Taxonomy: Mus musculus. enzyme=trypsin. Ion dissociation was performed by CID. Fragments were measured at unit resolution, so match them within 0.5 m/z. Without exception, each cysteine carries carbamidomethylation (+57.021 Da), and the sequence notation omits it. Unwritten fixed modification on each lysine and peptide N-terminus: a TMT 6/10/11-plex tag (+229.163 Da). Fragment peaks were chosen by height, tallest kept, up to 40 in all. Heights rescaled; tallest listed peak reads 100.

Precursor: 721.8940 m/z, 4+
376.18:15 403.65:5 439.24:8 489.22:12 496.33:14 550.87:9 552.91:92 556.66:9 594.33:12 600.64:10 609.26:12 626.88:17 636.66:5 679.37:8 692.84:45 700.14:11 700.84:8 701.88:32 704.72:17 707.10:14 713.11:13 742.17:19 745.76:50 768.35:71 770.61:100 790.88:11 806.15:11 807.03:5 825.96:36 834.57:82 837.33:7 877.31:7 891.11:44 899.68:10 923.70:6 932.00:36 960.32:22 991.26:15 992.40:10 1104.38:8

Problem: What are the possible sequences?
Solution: QYGEVANLLQGVMNVLEHFHK (almost certain)

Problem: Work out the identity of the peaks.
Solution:
- y1, 376.18
- b5 2+, 403.65
- b6 2+, 439.24
- y12 3+, 556.66
- y13 3+, 594.33
- b9 2+, 609.26
- y8 2+, 626.88
- b11 2+, 701.88
- b4, 707.10
- y10 2+ or b12-H2O 2+, 742.17
- y11 2+, 770.61
- b5, 806.15
- b5 isotope, 807.03
- y12 2+, 834.57
- b6, 877.31
- y13 2+, 891.11
- b15 2+, 923.70
- b7, 991.26
- b7 isotope, 992.40
- b8, 1104.38

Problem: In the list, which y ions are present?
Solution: y1, y8, y11, y12 and y13.

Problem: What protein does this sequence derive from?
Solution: Vacuolar protein sorting-associated protein 53 homolog (Vps53, Q8CCB4), residues 170 to 190.

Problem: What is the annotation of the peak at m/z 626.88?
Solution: The peak at m/z 626.88 is the ion y8 2+, which here means the last 8 residues (NVLEHFHK), charge 2+.

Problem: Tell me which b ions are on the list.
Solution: b4, b5, b6, b7, b8, b9, b11 and b15.